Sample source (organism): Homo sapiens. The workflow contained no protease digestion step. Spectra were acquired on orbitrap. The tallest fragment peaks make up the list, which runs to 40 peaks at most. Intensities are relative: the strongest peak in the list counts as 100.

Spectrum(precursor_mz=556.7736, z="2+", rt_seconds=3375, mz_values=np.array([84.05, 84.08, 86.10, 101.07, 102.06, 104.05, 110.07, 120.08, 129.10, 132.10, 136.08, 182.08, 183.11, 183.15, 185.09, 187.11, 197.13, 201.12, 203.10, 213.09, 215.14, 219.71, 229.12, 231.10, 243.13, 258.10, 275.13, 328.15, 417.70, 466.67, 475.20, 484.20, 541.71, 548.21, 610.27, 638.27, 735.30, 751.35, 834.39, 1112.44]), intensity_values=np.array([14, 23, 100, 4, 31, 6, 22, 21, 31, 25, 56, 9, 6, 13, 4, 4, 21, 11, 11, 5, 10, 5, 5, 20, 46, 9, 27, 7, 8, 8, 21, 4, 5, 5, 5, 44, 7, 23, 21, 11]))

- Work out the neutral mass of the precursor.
  The calculation (m/z − 1.00728) × 2 returns 1111.533 Da.

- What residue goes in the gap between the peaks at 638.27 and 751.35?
  A difference of 113.08 is observed; it matches leucine or isoleucine (L/I), residue mass 113.08.

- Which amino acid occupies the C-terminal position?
  L/I, leucine or isoleucine.

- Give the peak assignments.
  84.05 → immonium E-H2O
86.10 → immonium L/I
102.06 → immonium E
110.07 → immonium H
132.10 → y1
136.08 → immonium Y
197.13 → int LT-H2O
203.10 → int TE-CO
213.09 → int TE-H2O
215.14 → int LT
231.10 → int TE
243.13 → y2-H2O
275.13 → b2
328.15 → b3-H2O
417.70 → b7-H2O^2
475.20 → b4
610.27 → a5
638.27 → b5
751.35 → b6
834.39 → b7-H2O

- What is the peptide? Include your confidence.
  HHAEYLTEL
Certainty: near certain, 99%

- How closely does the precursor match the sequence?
  Taking 556.7722 as the calculated m/z, the error equals +2.5 ppm.

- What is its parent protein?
  ATP-dependent RNA helicase DDX54 (DDX54, Q8TDD1), residues 349 to 357.

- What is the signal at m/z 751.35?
  At m/z 751.35 the ion is b6, which denotes the first 6 residues (HHAEYL), charge 1+.

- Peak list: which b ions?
  b2, b4, b5 and b6.